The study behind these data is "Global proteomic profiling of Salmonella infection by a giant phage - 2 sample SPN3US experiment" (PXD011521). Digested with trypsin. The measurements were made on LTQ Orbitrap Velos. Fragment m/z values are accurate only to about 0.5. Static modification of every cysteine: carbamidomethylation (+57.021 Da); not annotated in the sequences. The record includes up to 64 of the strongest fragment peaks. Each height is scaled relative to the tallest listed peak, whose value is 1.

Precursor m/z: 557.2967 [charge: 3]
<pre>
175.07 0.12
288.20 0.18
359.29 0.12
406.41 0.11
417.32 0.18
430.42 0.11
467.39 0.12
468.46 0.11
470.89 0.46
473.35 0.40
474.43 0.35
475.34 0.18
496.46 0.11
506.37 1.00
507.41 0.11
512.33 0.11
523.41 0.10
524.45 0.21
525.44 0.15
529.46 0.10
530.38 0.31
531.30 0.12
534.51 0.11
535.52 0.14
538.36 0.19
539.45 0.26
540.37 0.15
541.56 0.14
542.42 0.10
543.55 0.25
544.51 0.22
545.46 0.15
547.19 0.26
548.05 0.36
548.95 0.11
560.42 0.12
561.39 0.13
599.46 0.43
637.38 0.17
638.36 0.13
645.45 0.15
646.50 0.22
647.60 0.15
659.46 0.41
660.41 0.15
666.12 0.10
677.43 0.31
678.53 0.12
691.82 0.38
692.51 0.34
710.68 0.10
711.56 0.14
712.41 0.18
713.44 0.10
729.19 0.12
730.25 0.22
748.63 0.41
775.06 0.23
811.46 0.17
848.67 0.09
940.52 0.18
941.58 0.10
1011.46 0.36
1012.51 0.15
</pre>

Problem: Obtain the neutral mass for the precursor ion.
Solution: It is 1668.868 Da, since (m/z − 1.00728) × 3 gives that value.

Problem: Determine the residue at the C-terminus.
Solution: Arginine (R)

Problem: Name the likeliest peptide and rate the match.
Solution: VIGQNEAVEAVSNAIR
Match probability: 0.99

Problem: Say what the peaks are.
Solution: 175.07 = y1, 288.20 = y2, 359.29 = y3, 473.35 = y4, 560.42 = y5, 659.46 = y6, 430.42 = y8^2, 512.33 = b5, 712.41 = b7, 811.46 = b8, 406.41 = b8^2, 940.52 = b9, 470.89 = b9^2, 1011.46 = b10, 506.37 = b10^2, 599.46 = b12^2, 691.82 = b14^2, 748.63 = b15^2, 660.41 = y6+i, 941.58 = b9+i, 1012.51 = b10+i

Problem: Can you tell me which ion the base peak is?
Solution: The annotation at m/z 506.37 is b10^2, which stands for the first 10 residues (VIGQNEAVEA), charge 2+.

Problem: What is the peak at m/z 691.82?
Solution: m/z 691.82 is identified as b14^2, representing the first 14 residues (VIGQNEAVEAVSNA), charge 2+.

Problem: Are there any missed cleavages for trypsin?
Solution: There are none.